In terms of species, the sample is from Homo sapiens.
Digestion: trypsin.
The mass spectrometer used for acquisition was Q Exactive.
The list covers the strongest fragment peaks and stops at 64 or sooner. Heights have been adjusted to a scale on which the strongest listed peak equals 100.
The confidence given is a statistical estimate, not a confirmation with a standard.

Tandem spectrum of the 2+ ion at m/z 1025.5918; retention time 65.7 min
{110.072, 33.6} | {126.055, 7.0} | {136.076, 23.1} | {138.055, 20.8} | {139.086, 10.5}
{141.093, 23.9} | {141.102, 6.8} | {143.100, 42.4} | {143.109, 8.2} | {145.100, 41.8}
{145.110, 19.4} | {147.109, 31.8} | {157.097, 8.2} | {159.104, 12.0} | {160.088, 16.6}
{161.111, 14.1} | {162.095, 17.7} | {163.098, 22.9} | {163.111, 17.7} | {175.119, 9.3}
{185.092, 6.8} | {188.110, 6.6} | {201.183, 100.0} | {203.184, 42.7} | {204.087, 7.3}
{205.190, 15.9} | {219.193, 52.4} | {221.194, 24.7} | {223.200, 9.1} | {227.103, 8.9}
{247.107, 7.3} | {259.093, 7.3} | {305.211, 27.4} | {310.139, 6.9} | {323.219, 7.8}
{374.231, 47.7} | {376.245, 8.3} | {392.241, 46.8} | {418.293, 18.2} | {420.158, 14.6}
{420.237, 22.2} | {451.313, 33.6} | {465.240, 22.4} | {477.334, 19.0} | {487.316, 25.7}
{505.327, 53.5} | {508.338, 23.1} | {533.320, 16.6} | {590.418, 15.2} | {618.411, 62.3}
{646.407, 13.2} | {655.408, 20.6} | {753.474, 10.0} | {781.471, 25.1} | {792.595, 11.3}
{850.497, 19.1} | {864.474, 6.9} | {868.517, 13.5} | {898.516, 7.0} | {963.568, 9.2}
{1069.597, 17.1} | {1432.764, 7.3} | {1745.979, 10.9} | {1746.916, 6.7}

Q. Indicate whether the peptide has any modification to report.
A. Yes. Present: an iTRAQ 8-plex tag on the N-terminus and an iTRAQ 8-plex tag on K14.

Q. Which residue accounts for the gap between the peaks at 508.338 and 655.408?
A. The peaks are 147.070 apart, matching phenylalanine (F) with residue mass 147.068.

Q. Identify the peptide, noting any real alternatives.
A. (itraq8)-SLLYSIGNGSVFGK(itraq8) [near certain]

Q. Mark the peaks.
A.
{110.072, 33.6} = unassigned | {126.055, 7.0} = unassigned | {136.076, 23.1} = Imm-Y | {138.055, 20.8} = unassigned | {139.086, 10.5} = unassigned
{141.093, 23.9} = unassigned | {141.102, 6.8} = unassigned | {143.100, 42.4} = unassigned | {143.109, 8.2} = unassigned | {145.100, 41.8} = unassigned
{145.110, 19.4} = unassigned | {147.109, 31.8} = unassigned | {157.097, 8.2} = unassigned | {159.104, 12.0} = unassigned | {160.088, 16.6} = unassigned
{161.111, 14.1} = unassigned | {162.095, 17.7} = unassigned | {163.098, 22.9} = unassigned | {163.111, 17.7} = unassigned | {175.119, 9.3} = unassigned
{185.092, 6.8} = unassigned | {188.110, 6.6} = unassigned | {201.183, 100.0} = unassigned | {203.184, 42.7} = unassigned | {204.087, 7.3} = unassigned
{205.190, 15.9} = unassigned | {219.193, 52.4} = unassigned | {221.194, 24.7} = unassigned | {223.200, 9.1} = unassigned | {227.103, 8.9} = unassigned
{247.107, 7.3} = unassigned | {259.093, 7.3} = unassigned | {305.211, 27.4} = tag ion | {310.139, 6.9} = unassigned | {323.219, 7.8} = unassigned
{374.231, 47.7} = unassigned | {376.245, 8.3} = unassigned | {392.241, 46.8} = b1 | {418.293, 18.2} = unassigned | {420.158, 14.6} = unassigned
{420.237, 22.2} = unassigned | {451.313, 33.6} = y1 | {465.240, 22.4} = unassigned | {477.334, 19.0} = a2 | {487.316, 25.7} = b2-H2O
{505.327, 53.5} = b2 | {508.338, 23.1} = y2 | {533.320, 16.6} = unassigned | {590.418, 15.2} = a3 | {618.411, 62.3} = b3
{646.407, 13.2} = unassigned | {655.408, 20.6} = y3 | {753.474, 10.0} = a4 | {781.471, 25.1} = b4 | {792.595, 11.3} = unassigned
{850.497, 19.1} = b5-H2O | {864.474, 6.9} = unassigned | {868.517, 13.5} = b5 | {898.516, 7.0} = y6 | {963.568, 9.2} = b6-H2O
{1069.597, 17.1} = y8 | {1432.764, 7.3} = y11 | {1745.979, 10.9} = unassigned | {1746.916, 6.7} = unassigned

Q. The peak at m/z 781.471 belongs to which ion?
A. For m/z 781.471, the assignment is b4: the first 4 residues (SLLY), charge 1+.

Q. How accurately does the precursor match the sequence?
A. Calculated m/z 1025.5933 implies an error of -1.4 ppm.

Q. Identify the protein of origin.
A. Malate dehydrogenase, cytoplasmic (MDH1, P40925), residues 19 to 32.

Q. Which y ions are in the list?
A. y1, y2, y3, y6, y8 and y11.